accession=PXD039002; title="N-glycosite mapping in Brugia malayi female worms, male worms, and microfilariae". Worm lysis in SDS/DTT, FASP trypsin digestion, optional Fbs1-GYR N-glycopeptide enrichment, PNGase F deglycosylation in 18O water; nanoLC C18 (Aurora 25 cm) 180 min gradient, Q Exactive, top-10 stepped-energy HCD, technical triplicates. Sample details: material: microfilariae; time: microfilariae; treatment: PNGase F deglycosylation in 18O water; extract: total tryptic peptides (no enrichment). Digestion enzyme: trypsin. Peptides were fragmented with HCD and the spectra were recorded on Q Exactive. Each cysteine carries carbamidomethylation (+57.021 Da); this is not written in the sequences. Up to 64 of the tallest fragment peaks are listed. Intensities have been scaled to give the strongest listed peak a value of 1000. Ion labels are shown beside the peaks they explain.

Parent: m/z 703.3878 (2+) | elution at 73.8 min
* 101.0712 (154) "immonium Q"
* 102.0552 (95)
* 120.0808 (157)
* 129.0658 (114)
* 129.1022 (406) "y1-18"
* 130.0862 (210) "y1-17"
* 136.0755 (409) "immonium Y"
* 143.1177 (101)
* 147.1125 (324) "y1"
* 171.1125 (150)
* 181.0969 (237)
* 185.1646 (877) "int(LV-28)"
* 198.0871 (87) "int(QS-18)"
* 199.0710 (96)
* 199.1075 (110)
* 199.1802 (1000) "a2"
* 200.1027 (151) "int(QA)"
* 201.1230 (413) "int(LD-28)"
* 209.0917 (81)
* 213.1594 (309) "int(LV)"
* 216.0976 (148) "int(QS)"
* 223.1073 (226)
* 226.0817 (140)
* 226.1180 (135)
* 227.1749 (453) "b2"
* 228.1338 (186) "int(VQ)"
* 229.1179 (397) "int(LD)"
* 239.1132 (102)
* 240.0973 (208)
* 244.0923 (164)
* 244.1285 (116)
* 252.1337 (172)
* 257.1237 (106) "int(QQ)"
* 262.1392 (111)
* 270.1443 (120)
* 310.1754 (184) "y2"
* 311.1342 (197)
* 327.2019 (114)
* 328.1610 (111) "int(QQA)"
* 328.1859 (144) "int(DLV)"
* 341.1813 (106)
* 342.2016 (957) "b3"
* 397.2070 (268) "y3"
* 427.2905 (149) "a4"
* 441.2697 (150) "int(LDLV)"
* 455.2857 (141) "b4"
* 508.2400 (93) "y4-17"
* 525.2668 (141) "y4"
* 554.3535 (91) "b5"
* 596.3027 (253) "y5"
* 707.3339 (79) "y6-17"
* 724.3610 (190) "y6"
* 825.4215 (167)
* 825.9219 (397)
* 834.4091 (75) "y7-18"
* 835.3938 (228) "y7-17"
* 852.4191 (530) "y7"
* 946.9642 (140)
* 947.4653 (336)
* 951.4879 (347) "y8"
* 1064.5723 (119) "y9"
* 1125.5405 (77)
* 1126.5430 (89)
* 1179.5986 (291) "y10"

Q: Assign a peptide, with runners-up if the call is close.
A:
1) LLDLVQQAQSYK (prob. 99%)

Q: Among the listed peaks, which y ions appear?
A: y1, y2, y3, y4, y5, y6, y7, y8, y9 and y10.

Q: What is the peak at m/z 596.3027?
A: m/z 596.3027 is assigned as y5, that is, the last 5 residues (AQSYK), charge 1+.

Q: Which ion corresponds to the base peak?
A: The signal at m/z 199.1802 corresponds to a2, namely the first 2 residues (LL), charge 1+, minus CO.

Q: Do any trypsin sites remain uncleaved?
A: No site was missed.